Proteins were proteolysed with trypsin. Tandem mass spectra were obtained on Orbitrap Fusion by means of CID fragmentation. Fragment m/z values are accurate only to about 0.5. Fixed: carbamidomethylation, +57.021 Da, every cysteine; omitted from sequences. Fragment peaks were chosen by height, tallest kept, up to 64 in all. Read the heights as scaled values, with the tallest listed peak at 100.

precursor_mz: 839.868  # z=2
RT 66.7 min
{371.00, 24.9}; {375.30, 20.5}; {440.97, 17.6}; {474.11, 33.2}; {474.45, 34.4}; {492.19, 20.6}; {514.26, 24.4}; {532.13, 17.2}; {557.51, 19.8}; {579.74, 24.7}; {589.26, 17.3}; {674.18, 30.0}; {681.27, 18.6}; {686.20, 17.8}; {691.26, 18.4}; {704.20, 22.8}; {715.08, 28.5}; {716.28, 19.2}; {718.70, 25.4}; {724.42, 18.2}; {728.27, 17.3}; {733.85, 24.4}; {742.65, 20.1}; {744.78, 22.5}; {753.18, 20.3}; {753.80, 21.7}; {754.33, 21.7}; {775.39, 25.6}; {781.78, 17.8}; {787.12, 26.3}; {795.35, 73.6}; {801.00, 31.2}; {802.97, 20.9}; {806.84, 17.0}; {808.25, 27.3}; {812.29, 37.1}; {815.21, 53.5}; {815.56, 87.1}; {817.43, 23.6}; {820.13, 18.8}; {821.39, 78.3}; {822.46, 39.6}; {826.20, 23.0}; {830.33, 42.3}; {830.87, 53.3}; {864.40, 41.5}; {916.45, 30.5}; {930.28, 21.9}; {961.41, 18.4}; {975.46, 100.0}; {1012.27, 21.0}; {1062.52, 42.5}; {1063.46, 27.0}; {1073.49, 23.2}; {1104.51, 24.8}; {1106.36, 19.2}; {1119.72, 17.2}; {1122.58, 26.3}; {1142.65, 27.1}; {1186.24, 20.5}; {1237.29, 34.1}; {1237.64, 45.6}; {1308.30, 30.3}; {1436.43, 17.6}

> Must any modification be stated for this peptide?
No reportable modification.

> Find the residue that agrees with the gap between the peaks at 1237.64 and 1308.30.
That is a gap of 70.66, so it matches alanine (A) (residue mass 71.04).

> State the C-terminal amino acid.
R, that is, arginine.

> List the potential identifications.
LEGAADFCPEDTPTR [near certain]

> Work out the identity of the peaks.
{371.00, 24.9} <b4>; {375.30, 20.5} <none>; {440.97, 17.6} <none>; {474.11, 33.2} <none>; {474.45, 34.4} <y4>; {492.19, 20.6} <none>; {514.26, 24.4} <none>; {532.13, 17.2} <none>; {557.51, 19.8} <b6>; {579.74, 24.7} <none>; {589.26, 17.3} <y5>; {674.18, 30.0} <none>; {681.27, 18.6} <none>; {686.20, 17.8} <none>; {691.26, 18.4} <none>; {704.20, 22.8} <b7>; {715.08, 28.5} <none>; {716.28, 19.2} <none>; {718.70, 25.4} <none>; {724.42, 18.2} <none>; {728.27, 17.3} <none>; {733.85, 24.4} <none>; {742.65, 20.1} <none>; {744.78, 22.5} <none>; {753.18, 20.3} <none>; {753.80, 21.7} <none>; {754.33, 21.7} <none>; {775.39, 25.6} <none>; {781.78, 17.8} <none>; {787.12, 26.3} <none>; {795.35, 73.6} <none>; {801.00, 31.2} <none>; {802.97, 20.9} <none>; {806.84, 17.0} <none>; {808.25, 27.3} <none>; {812.29, 37.1} <none>; {815.21, 53.5} <none>; {815.56, 87.1} <y7>; {817.43, 23.6} <none>; {820.13, 18.8} <none>; {821.39, 78.3} <none>; {822.46, 39.6} <none>; {826.20, 23.0} <none>; {830.33, 42.3} <none>; {830.87, 53.3} <p-18^2+>; {864.40, 41.5} <b8>; {916.45, 30.5} <none>; {930.28, 21.9} <none>; {961.41, 18.4} <b9>; {975.46, 100.0} <y8>; {1012.27, 21.0} <none>; {1062.52, 42.5} <none>; {1063.46, 27.0} <none>; {1073.49, 23.2} <none>; {1104.51, 24.8} <y9-18>; {1106.36, 19.2} <none>; {1119.72, 17.2} <none>; {1122.58, 26.3} <y9>; {1142.65, 27.1} <none>; {1186.24, 20.5} <none>; {1237.29, 34.1} <none>; {1237.64, 45.6} <y10>; {1308.30, 30.3} <y11>; {1436.43, 17.6} <y13>

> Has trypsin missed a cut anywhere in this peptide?
No missed sites.

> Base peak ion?
m/z 975.46: y8, the last 8 residues (CPEDTPTR), charge 1+.

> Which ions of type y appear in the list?
y4, y5, y7, y8, y9, y10, y11 and y13.